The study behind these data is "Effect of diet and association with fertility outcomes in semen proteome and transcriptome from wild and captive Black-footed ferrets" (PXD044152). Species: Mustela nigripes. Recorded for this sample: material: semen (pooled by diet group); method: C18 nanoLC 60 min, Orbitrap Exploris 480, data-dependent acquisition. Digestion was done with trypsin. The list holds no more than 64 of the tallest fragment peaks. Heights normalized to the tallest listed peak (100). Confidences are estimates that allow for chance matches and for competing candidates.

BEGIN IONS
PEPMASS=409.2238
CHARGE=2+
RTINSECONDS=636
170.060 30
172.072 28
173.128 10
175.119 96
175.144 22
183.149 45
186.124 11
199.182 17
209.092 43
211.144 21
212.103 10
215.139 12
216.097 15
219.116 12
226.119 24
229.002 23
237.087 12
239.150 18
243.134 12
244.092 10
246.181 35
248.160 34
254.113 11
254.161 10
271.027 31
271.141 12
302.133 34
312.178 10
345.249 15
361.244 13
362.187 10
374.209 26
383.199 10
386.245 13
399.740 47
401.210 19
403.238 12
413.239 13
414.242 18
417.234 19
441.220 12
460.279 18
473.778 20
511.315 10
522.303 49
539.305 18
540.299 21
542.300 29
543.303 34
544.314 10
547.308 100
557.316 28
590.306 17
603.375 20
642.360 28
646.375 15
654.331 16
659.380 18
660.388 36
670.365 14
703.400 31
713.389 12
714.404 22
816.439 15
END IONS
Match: NGVSDVVK (confident)
Modifications: none | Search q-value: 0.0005 | Measured neutral mass: 816.433 Da | Order not shown by the fragments: V7-K8
Peak assignments:
172.07 b2
246.18 y2
254.11 b3-NH3
271.14 b3
345.25 y3
460.28 y4
547.31 y5
646.38 y6
703.40 y7